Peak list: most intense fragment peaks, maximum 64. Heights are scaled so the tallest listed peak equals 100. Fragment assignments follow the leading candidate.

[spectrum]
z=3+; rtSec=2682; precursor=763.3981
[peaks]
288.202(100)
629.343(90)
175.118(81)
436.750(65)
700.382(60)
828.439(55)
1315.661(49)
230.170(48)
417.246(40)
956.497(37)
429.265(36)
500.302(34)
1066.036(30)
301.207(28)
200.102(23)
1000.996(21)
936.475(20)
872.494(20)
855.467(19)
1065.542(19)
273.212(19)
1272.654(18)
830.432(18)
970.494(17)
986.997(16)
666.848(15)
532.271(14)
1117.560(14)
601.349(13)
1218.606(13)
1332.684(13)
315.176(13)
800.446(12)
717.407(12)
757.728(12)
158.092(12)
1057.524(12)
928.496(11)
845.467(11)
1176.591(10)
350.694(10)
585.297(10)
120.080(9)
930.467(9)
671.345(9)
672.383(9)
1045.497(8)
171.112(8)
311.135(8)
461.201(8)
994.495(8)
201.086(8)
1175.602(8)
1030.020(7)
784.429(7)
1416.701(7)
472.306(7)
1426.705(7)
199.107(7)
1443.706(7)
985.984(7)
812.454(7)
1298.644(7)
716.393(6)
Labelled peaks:
mz,ion
175.118,y1 +R
288.202,y2 +L
417.246,y3 +E
532.271,y4 +D
872.494,y7 +ALR
436.750,y7++
1332.684,y11
666.848,y11++
830.432,y14++ +AQQ
930.467,y16++ +AE
994.495,y17++ +Q
301.207,b1 +(+229.16)-A
429.265,b2 +Q
500.302,b3 +A
629.343,b4 +E
700.382,b5 +A
828.439,b6 +Q
956.497,b7 +Q
1416.701,b11
936.475,b15++
1000.996,b16++ +E
158.092,y1-NH3
671.345,y5-NH3
784.429,y6-NH3
855.467,y7-NH3
970.494,y8-NH3
1117.560,y9-NH3
1218.606,y10-NH3
1315.661,y11-NH3
985.984,y17-NH3++
273.212,a1
472.306,a3
601.349,a4
672.383,a5
800.446,a6
757.728,prec-NH3+++
171.112,internal-PT-CO
199.107,internal-PT
200.102,internal-QA
201.086,internal-AE
461.201,internal-PTFD
120.080,immonium F
230.170,cleaved tag
Possible identities:
1. (+229.16)-AQAEAQQPTFDALRDELR (confidence 99%)
Mods: a TMT 6/10/11-plex tag on the N-terminus | Calculated monoisotopic mass: 2287.1760 Da | Precursor error: -1.5 ppm | Intensity explained: 82% | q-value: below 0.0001 | Protein: Plectin (PLEC, Q15149) | Location: 1274-1291 | Protein's organism: Homo sapiens | Measured neutral mass: 2287.172 Da

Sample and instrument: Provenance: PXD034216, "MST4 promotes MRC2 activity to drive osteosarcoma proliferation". The sample comes from Homo sapiens. The protein sample was treated with trypsin for digestion. Peptides were fragmented with HCD and the spectra were recorded on Orbitrap Fusion.